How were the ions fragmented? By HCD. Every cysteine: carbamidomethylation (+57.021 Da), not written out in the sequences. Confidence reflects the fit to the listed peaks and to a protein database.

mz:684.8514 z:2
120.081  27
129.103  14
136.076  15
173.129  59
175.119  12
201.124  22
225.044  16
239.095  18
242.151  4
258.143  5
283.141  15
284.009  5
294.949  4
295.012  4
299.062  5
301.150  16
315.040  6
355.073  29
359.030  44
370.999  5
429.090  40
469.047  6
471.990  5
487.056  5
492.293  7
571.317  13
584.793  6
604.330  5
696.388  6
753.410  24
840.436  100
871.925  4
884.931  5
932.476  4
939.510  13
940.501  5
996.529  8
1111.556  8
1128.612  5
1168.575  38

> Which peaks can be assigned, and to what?
immonium F at 120.081 | a(2) at 173.129 | y(1) at 175.119 | b(2) at 201.124 | b(3) at 258.143 | internal-GVSG at 301.150 | y(4) at 492.293 | y(12)^2 at 584.793 | y(6) at 696.388 | y(7) at 753.410 | y(8) at 840.436 | y(9) at 939.510 | y(10) at 996.529 | y(11) at 1111.556 | y(12) at 1168.575

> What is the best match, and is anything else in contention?
SLGDGVSGGFFGIR
Est. probability: 99%

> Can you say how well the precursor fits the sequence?
The theoretical m/z is 684.8490, which gives an error of +3.6 ppm.

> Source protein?
E3 SUMO-protein ligase ZBED1 (ZBED1, O96006), residues 676 to 689.

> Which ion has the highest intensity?
m/z 840.436 is labelled y(8), which refers to the last 8 residues (SGGFFGIR), charge 1+.